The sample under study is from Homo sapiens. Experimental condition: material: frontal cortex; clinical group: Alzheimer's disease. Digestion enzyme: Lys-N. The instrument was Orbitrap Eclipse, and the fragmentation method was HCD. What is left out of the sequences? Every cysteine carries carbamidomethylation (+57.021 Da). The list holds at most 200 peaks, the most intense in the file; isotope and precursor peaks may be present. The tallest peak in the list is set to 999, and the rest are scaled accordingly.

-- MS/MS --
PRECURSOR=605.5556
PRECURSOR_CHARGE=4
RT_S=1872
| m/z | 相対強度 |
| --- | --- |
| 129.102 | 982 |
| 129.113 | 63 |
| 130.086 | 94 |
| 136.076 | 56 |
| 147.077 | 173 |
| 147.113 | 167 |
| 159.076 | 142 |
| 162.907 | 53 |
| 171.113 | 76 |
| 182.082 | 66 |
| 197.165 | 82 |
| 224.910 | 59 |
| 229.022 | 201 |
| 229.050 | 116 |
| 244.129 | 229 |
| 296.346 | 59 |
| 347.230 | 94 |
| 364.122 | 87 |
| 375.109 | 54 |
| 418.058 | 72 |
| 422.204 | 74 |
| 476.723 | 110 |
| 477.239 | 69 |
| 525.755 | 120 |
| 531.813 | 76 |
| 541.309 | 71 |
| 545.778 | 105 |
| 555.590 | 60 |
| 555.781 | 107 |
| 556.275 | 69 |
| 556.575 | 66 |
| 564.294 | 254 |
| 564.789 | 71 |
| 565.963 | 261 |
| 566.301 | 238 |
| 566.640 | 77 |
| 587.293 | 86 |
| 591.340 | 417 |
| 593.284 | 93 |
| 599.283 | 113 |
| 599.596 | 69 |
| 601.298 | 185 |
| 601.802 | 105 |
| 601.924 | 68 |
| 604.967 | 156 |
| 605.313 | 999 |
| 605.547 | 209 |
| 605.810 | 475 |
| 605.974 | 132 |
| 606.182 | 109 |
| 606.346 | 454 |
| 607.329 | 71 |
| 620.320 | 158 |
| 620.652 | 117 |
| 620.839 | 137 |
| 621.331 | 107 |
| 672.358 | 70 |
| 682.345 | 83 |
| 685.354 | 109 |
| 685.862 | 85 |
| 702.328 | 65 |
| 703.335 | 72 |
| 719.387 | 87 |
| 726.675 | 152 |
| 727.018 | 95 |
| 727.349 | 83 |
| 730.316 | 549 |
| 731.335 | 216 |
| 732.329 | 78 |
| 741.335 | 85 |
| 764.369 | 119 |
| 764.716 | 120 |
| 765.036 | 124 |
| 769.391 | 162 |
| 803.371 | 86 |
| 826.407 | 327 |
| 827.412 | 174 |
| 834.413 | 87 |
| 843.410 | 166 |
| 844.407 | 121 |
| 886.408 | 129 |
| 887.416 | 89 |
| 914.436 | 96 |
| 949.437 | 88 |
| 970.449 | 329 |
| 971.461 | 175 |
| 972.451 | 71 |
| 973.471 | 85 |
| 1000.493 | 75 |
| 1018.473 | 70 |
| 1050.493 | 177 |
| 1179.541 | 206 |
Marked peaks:
* 129.102 = y1-H2O
* 129.113 = imm(R)
* 130.086 = y1-NH3
* 147.113 = y1
* 244.129 = internal-AAT
* 347.230 = y3
* 525.755 = y9++
* 555.781 = b11-NH3++
* 564.294 = b11++
* 601.298 = parent-NH3++++
* 620.839 = b12++
* 685.354 = b13++
* 685.862 = b13++ isotope
* 719.387 = y6
* 726.675 = y20+++
* 764.369 = y21+++
* 834.413 = y7
* 949.437 = y8
* 1018.473 = y18++
* 1050.493 = y9
* 1179.541 = y10
Best hit: KLAATGREDQGIETDDEKDSLK
Probability: 0.99
Mass error: +2.4 ppm; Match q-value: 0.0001; Measured neutral mass: 2418.193 Da